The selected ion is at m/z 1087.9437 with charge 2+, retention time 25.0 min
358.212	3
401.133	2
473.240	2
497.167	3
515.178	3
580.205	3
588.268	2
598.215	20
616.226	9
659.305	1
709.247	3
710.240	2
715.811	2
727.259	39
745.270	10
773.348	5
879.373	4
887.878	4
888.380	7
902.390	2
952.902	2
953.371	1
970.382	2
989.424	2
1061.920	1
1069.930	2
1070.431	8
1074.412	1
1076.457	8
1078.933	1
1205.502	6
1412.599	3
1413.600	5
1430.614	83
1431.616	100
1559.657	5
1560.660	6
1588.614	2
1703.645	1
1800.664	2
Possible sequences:
1. [Formyl]-NEENTEPGAESSENADDPNK	probable
Theoretical neutral mass: 2173.8520 Da
Precursor error: +9.6 ppm
Bond coverage: 13 of 19
Observed mass: 2173.873 Da
Order not fixed by the main ion series: N1-E3, P7-A9, P18-K20
Peak annotations:
- 358.21: y_3
- 401.13: b_3
- 473.24: y_4
- 497.17: b_4-H2O
- 515.18: b_4
- 588.27: y_5
- 598.22: b_5-H2O
- 616.23: b_5
- 659.31: y_6
- 715.81: y_14++
- 727.26: b_6-H2O
- 745.27: b_6
- 773.35: y_7
- 879.37: y_17-NH3++
- 887.88: y_17++
- 888.38: y_17++ 13C
- 902.39: y_8
- 970.38: b_9
- 989.42: y_9
- 1076.46: y_10
- 1078.93: p-H2O++
- 1205.50: y_11
- 1412.60: y_14-H2O
- 1413.60: y_14-NH3
- 1430.61: y_14
- 1431.62: y_14 13C
- 1559.66: y_15
- 1560.66: y_15 13C

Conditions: Organism(s): Homo sapiens. Sample conditions: strain: HEK293F; material: purified mGlu3-beta-arrestin1-scFv30 protein complex; genotype: co-expression of FLAG-mGlu3, beta-arrestin1-scFv30 and GRK2; medium: SMM293-TII expression medium; time: 48 h post-transfection; extract: Fe-NTA phosphopeptide enrichment of tryptic digest. Protease: trypsin. Fragmentation was carried out by CID, with Orbitrap Fusion as the instrument.